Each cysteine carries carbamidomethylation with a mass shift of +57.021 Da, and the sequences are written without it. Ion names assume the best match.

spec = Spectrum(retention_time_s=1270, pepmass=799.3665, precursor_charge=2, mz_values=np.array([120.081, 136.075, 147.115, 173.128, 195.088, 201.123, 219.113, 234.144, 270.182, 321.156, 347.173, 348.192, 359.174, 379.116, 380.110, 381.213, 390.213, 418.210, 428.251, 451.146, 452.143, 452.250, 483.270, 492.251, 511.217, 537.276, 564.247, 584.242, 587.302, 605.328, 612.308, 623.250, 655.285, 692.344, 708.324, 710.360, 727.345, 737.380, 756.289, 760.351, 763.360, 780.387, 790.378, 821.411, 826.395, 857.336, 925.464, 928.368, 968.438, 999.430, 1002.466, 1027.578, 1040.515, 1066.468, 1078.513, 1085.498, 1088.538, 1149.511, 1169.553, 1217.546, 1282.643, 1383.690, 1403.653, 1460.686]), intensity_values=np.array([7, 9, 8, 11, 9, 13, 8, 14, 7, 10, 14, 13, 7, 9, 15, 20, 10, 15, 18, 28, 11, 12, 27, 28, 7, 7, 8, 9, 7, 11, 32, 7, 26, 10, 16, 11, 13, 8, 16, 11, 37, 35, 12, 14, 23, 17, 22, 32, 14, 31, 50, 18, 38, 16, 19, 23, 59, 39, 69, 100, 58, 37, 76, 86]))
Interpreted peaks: y4 = 483.27, y5 +E = 612.31, y6 +D = 727.35, y7 +V = 826.40, y8 +V = 925.46, y9 +Y = 1088.54, y11 +WE = 1403.65, y12 +G = 1460.69, b2 +HG = 195.09, b8-H2O = 968.44, b11-NH3²⁺ = 655.29, p-H2O²⁺ = 790.38, Imm-Y = 136.08
Top hit: HGWEYVVDEPNPR (near certain, 99%)
Modifications: none | Elemental formula: C72H100N20O22 | Monoisotopic mass: 1596.7321 Da | Error: -8.5 ppm | Matched intensity: 28% | Bond coverage: 8 of 12 | Source protein: NADH dehydrogenase [ubiquinone] iron-sulfur protein 4, mitochondrial (PPAR00522_LOCUS16427, A0A7S0VGQ2) | Location: 140-152 | Measured neutral mass: 1596.718 Da | Order not shown by the fragments: W3-E4, P10-R13

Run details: Species: Polytomella sp. SAG 198.80. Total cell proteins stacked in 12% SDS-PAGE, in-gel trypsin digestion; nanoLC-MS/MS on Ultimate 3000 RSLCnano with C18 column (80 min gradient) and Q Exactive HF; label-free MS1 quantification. Peptides were generated by digestion with trypsin. Recorded on Q Exactive HF.